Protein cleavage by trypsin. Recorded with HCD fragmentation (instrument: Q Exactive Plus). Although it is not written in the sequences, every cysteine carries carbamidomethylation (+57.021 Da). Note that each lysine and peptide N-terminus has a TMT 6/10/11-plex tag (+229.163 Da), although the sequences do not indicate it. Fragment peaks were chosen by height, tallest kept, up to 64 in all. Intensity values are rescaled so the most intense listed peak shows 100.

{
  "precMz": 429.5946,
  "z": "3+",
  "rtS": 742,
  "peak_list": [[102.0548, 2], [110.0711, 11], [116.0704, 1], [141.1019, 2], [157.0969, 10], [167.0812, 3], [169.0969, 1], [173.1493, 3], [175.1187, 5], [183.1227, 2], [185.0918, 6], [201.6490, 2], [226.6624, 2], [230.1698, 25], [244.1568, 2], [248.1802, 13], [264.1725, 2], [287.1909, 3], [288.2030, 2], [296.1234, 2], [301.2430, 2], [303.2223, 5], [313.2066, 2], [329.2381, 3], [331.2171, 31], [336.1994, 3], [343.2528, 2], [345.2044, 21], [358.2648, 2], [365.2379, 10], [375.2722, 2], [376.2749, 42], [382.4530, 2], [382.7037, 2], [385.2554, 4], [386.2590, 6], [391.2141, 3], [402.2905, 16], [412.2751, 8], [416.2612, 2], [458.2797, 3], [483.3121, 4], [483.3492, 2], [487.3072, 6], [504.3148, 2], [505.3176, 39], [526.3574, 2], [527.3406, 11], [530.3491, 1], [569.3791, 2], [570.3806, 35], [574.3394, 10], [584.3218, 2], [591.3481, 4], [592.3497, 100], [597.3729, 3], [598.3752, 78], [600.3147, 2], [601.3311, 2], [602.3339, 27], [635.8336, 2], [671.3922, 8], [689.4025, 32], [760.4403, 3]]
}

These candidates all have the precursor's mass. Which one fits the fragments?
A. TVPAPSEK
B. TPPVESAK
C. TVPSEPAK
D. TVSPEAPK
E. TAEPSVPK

A, which is TVPAPSEK.

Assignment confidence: 0.99
Ions assigned: 376.27 (y1), 505.32 (y2), 592.35 (y3), 689.40 (y4), 345.20 (y4++), 760.44 (y5), 331.22 (b1), 527.34 (b3), 598.38 (b4), 358.26 (y1-H2O), 487.31 (y2-H2O), 244.16 (y2-H2O++), 574.34 (y3-H2O), 671.39 (y4-H2O), 336.20 (y4-H2O++), 412.28 (b2-H2O), 303.22 (a1), 402.29 (a2), 570.38 (a4), 141.10 (internal PA-CO), 157.10 (internal PS-CO), 167.08 (internal PS-H2O), 169.10 (internal PA), 185.09 (internal PS), 102.05 (imm(E)), 230.17 (cleaved tag)